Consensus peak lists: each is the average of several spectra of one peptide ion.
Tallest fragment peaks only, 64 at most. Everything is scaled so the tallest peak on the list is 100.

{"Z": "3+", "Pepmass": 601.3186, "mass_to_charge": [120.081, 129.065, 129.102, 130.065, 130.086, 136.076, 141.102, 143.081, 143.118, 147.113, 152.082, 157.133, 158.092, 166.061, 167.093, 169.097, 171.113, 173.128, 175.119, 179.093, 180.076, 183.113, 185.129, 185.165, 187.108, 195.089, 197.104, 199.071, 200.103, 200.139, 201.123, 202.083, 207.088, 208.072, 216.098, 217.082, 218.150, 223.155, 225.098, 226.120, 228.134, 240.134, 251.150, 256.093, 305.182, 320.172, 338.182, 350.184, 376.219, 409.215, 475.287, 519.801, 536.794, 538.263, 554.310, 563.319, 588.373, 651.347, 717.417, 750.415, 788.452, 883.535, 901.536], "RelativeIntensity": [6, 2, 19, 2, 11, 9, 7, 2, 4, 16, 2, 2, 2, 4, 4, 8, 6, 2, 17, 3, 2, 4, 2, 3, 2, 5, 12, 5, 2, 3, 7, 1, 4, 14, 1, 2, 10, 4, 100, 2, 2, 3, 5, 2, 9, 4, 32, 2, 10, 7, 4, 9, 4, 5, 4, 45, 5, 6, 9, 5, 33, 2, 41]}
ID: M[+15.9949]RKNMSHLAELVASAK (about even); else MRKNM[+15.9949]SHLAELVASAK (less likely)
Too few site-determining ions to place the modification firmly.
Peak annotations, taking the likeliest candidate: 147.113 = y1, 218.150 = y2, 305.182 = y3, 376.219 = y4, 475.287 = y5, 588.373 = y6, 717.417 = y7, 788.452 = y8, 901.536 = y9, 519.801 = y10^2, 563.319 = y11^2, 129.102 = y1-H2O, 130.086 = y1-NH3, 200.139 = y2-H2O, 201.123 = y2-NH3, 554.310 = y11-H2O^2, 320.172 = internal-SHL-H2O, 338.182 = internal-SHL, 409.215 = internal-SHLA

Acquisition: Organism of origin: Escherichia coli. Fragmentation method: HCD.